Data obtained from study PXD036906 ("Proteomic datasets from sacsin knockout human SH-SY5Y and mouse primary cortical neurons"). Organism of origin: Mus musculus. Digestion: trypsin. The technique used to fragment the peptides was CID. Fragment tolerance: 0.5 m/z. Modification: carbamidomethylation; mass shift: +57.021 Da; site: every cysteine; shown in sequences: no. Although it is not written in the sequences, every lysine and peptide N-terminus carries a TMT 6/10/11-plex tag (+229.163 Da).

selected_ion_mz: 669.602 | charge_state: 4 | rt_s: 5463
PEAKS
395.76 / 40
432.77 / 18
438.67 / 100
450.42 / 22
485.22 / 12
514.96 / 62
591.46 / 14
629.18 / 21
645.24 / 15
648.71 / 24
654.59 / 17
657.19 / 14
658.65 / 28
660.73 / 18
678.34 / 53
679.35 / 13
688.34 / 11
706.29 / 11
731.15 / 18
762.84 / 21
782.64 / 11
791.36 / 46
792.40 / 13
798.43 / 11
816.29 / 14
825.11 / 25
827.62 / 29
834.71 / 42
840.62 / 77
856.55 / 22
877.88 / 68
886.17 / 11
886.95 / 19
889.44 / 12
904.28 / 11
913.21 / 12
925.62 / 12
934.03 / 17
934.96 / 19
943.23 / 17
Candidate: TLAYIITELDEREREEFYR [0.99]
Mods: only the fixed ones
Formula: C117[13C]4H188N29[15N]O38
Theoretical neutral mass: 2674.3805 Da
Intensity explained: 35%
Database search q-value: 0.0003
Protein match: V-type proton ATPase subunit D (Atp6v1d, P57746)
Position in protein: 183-201
Organism: Mus musculus
Identified fragments:
485.22: y3
657.19: y9²⁺
438.67: y9³⁺
591.46: y13³⁺
943.23: y14²⁺
629.18: y14³⁺
678.34: b4
791.36: b5
904.28: b6
834.71: b18³⁺
679.35: b4 isotope
792.40: b5 isotope